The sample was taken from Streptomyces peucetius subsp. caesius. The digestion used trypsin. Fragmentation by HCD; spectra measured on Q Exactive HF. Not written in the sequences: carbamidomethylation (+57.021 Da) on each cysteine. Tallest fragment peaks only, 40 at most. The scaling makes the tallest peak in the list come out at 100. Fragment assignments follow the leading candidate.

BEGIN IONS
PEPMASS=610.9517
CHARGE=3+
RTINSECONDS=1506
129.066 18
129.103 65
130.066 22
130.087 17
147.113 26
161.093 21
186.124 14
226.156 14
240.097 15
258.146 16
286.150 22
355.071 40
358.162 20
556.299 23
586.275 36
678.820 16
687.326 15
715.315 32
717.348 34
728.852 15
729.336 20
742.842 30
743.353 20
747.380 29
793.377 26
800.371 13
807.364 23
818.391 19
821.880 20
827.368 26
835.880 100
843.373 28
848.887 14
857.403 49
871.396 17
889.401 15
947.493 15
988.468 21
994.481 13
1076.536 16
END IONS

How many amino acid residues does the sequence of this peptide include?
The peptide is 15 residues long.

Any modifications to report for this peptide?
Negative.

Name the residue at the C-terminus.
The residue is alanine (A).

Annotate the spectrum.
y2 +AA 161.093, y8 889.401, y9 +V 988.468, b2 +RE 286.150, b4 +WN 586.275, b5 +E 715.315, b5²⁺ 358.162, b6 +Q 843.373, b10²⁺ 678.820, b11²⁺ +Q 742.842, b12²⁺ +E 807.364, b13²⁺ +G 835.880, b14²⁺ +A 871.396, b13-NH3²⁺ 827.368, int(GA) 129.066

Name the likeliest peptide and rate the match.
REWNEQVEREQEGAA
Reliability: very high, 99%

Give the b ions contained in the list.
b2, b4, b5, b6, b10, b11, b12, b13 and b14.